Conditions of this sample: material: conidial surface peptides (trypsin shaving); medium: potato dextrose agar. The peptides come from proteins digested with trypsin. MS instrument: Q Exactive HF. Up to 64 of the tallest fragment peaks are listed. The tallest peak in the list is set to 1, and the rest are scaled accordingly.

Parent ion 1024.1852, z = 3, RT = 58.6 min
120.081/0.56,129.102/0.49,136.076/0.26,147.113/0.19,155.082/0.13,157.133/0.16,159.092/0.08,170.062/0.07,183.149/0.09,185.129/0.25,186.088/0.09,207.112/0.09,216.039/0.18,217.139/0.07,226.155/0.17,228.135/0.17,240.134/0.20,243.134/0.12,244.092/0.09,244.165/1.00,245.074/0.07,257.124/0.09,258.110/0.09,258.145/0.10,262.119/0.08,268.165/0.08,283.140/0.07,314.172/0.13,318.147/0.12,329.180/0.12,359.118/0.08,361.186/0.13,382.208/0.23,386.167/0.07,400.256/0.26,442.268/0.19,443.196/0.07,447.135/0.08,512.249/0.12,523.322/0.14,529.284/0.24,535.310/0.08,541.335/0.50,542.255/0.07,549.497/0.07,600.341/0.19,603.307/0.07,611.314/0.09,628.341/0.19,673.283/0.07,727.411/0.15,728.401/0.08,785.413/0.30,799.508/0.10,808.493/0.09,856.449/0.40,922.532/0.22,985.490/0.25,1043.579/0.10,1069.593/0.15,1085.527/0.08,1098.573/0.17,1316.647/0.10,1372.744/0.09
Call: IAEKVPGLNFVVQDDESMLEAGQAEGVPK
Est. probability: 99%
Calculated mass: 3069.5329 Da | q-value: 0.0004 | Order not shown by the fragments: I1-A2, P6-L8, V11-E16, S17-M18, A24-E25, G26-V27
Assigned peaks:
  244.17 y2
  120.08 immonium F
  541.34 b5
  129.10 y1-H2O
  856.45 y9
  785.41 y8
  400.26 y4
  185.13 b2
  985.49 y10
  382.21 internal PGLN
  922.53 b9
  240.13 internal EK-H2O
  600.34 y6
  442.27 b4
  147.11 y1
  628.34 internal PGLNFV
  1098.57 y11
  226.16 y2-H2O
  228.14 internal LN
  157.13 a2
  1069.59 b10
  523.32 b5-H2O
  361.19 internal NFV
  155.08 internal PG
  314.17 b3
  329.18 internal AEK
  243.13 internal LE
  258.15 internal EK
  1316.65 y13
  257.12 internal AGQ
  244.09 internal QD
  258.11 internal EAG
  186.09 internal GQ
  808.49 b8
  262.12 internal NF
  268.17 internal PGL
  535.31 b10²⁺
  447.14 internal DDES
  359.12 internal QDD
  728.40 y7
  386.17 internal EAGQ
  245.07 internal DE